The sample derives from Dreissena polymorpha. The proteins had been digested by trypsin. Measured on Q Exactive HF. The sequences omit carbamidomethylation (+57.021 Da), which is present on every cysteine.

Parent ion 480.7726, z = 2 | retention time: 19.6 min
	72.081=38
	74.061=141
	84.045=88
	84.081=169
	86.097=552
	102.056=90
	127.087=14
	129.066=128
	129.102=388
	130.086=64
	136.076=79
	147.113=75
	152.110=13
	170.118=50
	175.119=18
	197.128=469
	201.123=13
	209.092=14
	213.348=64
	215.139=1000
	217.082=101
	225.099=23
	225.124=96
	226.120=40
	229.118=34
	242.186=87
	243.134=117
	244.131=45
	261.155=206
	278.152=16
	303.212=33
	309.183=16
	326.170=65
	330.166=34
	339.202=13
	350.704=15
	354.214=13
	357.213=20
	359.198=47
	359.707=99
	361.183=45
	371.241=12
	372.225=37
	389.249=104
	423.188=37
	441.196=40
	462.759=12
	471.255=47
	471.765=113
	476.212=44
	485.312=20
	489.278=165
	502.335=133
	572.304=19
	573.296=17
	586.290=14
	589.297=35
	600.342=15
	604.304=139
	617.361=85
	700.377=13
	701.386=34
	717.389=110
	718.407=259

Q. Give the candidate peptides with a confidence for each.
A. EITDLKNK
Estimated probability: 0.99

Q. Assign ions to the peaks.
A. a2 (215.139), imm L/I (86.097), y1-H2O (129.102), y6 (718.407), y2 (261.155), imm K-NH3 (84.081), imm T (74.061), y4 (502.335), b2 (243.134), p-H2O^2 (471.765), y3 (389.249), int(TD) (217.082), y6^2 (359.707), b2-H2O (225.124), a1 (102.056), imm E-H2O (84.045), int(LK) (242.186), y5 (617.361), y1 (147.113), b3-H2O (326.170), y1-NH3 (130.086), int(DLKN) (471.255), y2-NH3 (244.131), b4-H2O (441.196), y3-NH3 (372.225), int(DL) (229.118), int(ITD) (330.166), y6-NH3 (701.386), y4-NH3 (485.312), int(DLK) (357.213), y5^2 (309.183), y5-NH3 (600.342), b6 (700.377), int(DL-CO) (201.123), y3-H2O (371.241)